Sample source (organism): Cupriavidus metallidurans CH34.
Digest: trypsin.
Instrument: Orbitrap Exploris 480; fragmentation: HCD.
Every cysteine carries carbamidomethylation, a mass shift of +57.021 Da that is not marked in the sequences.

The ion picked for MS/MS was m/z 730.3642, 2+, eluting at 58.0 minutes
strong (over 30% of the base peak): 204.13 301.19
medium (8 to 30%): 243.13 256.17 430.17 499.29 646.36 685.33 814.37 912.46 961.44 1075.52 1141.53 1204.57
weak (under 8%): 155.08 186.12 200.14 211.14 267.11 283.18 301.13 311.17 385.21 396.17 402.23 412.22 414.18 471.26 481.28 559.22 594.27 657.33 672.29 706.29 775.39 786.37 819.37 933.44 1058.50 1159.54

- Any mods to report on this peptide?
  None to report.

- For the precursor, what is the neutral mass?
  1458.714 Da; that is (m/z − 1.00728) times 2.

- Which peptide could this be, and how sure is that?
  AALEYHEFPTPGK [99%]

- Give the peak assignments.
  301.19  y3
204.13  y2
961.44  b8
814.37  b7
912.46  y8
256.17  b3
499.29  y5
685.33  b6
646.36  y6
243.13  LE internal
430.17  EYH internal
1075.52  y9
1141.53  b10-H2O
1204.57  y10
657.33  a6
283.18  y3-H2O
385.21  b4
481.28  y5-H2O
267.11  HE internal
933.44  a8
402.23  y4
155.08  PG internal
414.18  HEF internal
1159.54  b10
186.12  y2-H2O
559.22  EYHE internal
786.37  a7
301.13  YH internal
594.27  y10-NH3²⁺
1058.50  b9
396.17  HEF-H2O internal

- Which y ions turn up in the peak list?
  y2, y3, y4, y5, y6, y8, y9 and y10.

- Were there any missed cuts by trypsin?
  No missed cleavages.

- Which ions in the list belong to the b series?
  b3, b4, b6, b7, b8, b9 and b10.